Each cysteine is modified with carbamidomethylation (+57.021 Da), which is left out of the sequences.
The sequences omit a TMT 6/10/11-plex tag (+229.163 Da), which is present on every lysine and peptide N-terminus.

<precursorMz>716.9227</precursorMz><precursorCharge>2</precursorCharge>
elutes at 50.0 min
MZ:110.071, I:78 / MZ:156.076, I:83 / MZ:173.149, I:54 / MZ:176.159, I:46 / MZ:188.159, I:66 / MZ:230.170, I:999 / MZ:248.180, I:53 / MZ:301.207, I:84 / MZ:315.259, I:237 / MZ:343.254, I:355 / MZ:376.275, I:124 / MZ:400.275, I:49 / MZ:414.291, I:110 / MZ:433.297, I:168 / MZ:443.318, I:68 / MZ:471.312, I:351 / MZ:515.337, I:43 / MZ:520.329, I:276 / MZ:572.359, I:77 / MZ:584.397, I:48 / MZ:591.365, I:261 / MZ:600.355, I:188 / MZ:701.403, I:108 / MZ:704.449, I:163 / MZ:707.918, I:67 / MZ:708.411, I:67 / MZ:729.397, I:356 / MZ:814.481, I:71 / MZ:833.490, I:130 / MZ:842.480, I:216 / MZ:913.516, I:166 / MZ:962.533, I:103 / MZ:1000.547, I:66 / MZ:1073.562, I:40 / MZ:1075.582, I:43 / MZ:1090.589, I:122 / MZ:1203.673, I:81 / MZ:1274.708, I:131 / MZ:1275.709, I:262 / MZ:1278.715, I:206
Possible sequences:
  LQEELASGK	secure, 99%
Mods: only the fixed ones; Monoisotopic mass: 1431.8339 Da; Mass error: -2.1 ppm; Intensity explained: 77%; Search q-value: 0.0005; Neutral mass: 1431.831 Da; Stretches of unproven order: none
Fragment ions: 230.170: cleaved tag, 315.259: a1, 343.254: b1, 376.275: y1, 433.297: y2, 443.318: a2, 471.312: b2, 520.329: y3, 572.359: a3, 591.365: y4, 600.355: b3, 701.403: a4, 704.449: y5, 707.918: prec-H2O++, 708.411: prec-NH3++, 729.397: b4, 814.481: a5, 833.490: y6, 842.480: b5, 913.516: b6, 962.533: y7, 1000.547: b7, 1073.562: y8-NH3, 1090.589: y8

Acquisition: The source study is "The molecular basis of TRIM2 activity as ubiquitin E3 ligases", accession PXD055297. The study's record names Homo sapiens and Mus musculus. Digestion of the proteins employed trypsin. Fragmentation technique: HCD.